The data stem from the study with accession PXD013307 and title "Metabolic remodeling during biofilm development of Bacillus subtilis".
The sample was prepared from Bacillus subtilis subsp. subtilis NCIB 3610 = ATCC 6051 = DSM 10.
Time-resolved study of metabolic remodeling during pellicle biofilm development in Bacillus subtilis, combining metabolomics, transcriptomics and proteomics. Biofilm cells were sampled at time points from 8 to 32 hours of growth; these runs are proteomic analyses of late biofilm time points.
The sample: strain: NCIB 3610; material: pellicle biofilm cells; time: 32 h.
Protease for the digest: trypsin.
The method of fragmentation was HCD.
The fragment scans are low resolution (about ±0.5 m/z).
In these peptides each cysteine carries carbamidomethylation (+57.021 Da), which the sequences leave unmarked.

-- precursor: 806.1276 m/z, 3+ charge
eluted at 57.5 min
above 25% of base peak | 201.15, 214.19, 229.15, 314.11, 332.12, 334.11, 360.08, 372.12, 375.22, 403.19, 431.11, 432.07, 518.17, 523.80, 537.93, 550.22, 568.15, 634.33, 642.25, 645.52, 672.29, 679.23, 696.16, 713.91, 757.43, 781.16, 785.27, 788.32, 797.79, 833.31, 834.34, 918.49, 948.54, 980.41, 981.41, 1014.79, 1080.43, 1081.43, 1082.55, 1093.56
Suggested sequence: GAKPNGWLLHIPAIYLGVAQAAR
Certainty: toss-up, 60%
Alternatives: nothing close
Peak assignments: 229.15 a3 | 537.93 b10++ | 672.29 y7 | 785.27 y8 | 948.54 y9 | 1080.43 y20++